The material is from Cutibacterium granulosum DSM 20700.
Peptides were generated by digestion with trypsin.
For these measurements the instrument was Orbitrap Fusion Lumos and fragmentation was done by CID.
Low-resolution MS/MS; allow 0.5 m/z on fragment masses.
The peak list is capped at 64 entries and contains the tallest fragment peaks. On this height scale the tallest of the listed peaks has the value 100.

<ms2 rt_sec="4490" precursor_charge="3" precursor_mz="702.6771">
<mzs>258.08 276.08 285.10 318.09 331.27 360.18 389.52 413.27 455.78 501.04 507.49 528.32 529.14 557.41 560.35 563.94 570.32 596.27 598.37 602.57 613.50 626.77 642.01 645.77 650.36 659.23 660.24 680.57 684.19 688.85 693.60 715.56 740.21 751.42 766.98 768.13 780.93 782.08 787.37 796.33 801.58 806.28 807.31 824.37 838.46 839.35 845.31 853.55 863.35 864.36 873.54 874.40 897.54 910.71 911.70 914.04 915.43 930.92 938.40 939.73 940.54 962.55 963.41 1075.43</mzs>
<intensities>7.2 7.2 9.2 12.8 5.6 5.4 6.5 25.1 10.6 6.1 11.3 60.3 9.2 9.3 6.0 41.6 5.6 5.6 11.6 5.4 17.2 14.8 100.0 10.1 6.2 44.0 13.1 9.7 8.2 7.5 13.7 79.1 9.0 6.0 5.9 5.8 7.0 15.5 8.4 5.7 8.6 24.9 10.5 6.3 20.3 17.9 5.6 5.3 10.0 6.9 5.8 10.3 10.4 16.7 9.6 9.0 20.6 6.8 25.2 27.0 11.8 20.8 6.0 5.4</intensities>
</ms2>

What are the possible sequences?
EVW[Oxidation]DMFGVIFDGHPALTR
Certainty: 0.95

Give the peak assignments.
y2-H2O+ at 258.08 | y2+ at 276.08 | b3-H2O+ at 413.27 | y9++ at 507.49 | b4-H2O+ at 528.32 | b4-H2O+ iso1 at 529.14 | y5+ at 557.41 | y10++ at 563.94 | y11++ at 613.50 | y16+++ at 626.77 | y12++ at 642.01 | b5-H2O+ at 659.23 | b5-H2O+ iso1 at 660.24 | y13++ at 715.56 | y7+ at 751.42 | y14++ at 780.93 | a6+ at 796.33 | b6-H2O+ at 806.28 | b6-H2O+ iso1 at 807.31 | b6+ at 824.37 | y15++ at 838.46 | b7-H2O+ at 863.35 | b7-H2O+ iso1 at 864.36 | y16++ at 939.73 | b9-H2O+ at 1075.43

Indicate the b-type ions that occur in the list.
b6.